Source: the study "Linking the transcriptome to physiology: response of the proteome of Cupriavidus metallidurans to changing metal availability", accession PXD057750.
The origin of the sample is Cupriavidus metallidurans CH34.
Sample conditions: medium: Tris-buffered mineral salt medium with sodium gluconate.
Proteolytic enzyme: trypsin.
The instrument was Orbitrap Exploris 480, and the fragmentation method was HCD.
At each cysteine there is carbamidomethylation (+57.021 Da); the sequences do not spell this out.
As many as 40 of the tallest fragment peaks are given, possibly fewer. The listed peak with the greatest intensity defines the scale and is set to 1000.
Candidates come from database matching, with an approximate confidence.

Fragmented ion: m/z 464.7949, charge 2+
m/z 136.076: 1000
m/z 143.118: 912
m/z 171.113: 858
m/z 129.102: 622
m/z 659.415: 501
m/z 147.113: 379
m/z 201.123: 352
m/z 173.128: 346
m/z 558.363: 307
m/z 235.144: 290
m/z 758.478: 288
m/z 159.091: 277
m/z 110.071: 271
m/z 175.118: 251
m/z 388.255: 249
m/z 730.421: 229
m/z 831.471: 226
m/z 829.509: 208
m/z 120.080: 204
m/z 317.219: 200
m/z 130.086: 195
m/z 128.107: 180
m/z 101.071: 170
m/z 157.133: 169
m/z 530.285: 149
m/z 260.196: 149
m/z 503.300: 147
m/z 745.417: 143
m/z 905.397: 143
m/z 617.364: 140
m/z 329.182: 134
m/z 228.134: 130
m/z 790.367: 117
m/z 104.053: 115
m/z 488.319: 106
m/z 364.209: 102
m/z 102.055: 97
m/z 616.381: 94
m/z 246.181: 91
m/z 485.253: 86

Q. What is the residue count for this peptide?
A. 10 residues long.

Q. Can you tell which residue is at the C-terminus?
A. Lysine, i.e. K.

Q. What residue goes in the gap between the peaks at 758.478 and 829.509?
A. The gap is 71.031, which matches alanine (A), residue mass 71.037.

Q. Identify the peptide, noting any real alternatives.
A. VAVTGIGALK (almost certain)

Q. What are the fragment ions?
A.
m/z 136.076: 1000 unassigned
m/z 143.118: 912 a2
m/z 171.113: 858 b2
m/z 129.102: 622 y1-H2O
m/z 659.415: 501 y7
m/z 147.113: 379 y1
m/z 201.123: 352 unassigned
m/z 173.128: 346 unassigned
m/z 558.363: 307 y6
m/z 235.144: 290 unassigned
m/z 758.478: 288 y8
m/z 159.091: 277 unassigned
m/z 110.071: 271 unassigned
m/z 175.118: 251 unassigned
m/z 388.255: 249 y4
m/z 730.421: 229 unassigned
m/z 831.471: 226 unassigned
m/z 829.509: 208 y9
m/z 120.080: 204 unassigned
m/z 317.219: 200 unassigned
m/z 130.086: 195 y1-NH3
m/z 128.107: 180 unassigned
m/z 101.071: 170 unassigned
m/z 157.133: 169 unassigned
m/z 530.285: 149 unassigned
m/z 260.196: 149 y2
m/z 503.300: 147 unassigned
m/z 745.417: 143 unassigned
m/z 905.397: 143 unassigned
m/z 617.364: 140 unassigned
m/z 329.182: 134 internal-AVTG
m/z 228.134: 130 internal-GIG
m/z 790.367: 117 unassigned
m/z 104.053: 115 unassigned
m/z 488.319: 106 unassigned
m/z 364.209: 102 unassigned
m/z 102.055: 97 unassigned
m/z 616.381: 94 unassigned
m/z 246.181: 91 unassigned
m/z 485.253: 86 unassigned
Probable co-eluting peptide: VTNLWAVK [z=2] - b2 201.123, y2 246.181, y3 317.219, y4 503.300, y5 616.381, y6 730.421, y7 831.471